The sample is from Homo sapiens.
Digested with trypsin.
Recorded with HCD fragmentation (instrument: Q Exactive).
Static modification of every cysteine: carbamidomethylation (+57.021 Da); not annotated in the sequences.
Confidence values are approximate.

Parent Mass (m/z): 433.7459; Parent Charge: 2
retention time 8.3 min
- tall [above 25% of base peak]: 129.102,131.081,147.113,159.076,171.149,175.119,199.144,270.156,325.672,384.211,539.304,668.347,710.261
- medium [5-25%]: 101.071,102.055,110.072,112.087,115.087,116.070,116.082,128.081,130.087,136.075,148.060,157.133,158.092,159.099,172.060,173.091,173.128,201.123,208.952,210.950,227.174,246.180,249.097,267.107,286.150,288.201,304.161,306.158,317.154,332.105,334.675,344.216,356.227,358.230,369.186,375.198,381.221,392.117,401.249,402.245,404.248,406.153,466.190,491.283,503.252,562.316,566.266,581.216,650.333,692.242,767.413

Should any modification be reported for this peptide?
The answer is no.

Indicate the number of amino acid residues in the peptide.
It contains 7 residues.

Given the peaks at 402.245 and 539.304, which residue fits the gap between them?
Spacing 137.059 -> histidine (H), residue mass 137.059.

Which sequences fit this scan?
VVEHNIR (confidence 99%)

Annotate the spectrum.
imm(E) 102.055
imm(H) 110.072
imm(R-NH3) 112.087
y1-NH3 158.092
a2 171.149
y1 175.119
b2 199.144
internal-EH-H2O 249.097
internal-EH 267.107
y4++ 270.156
y2 288.201
y5-H2O++ 325.672
y5++ 334.675
y6++ 384.211
y3 402.245
y4 539.304
y5-H2O 650.333
y5 668.347
y6 767.413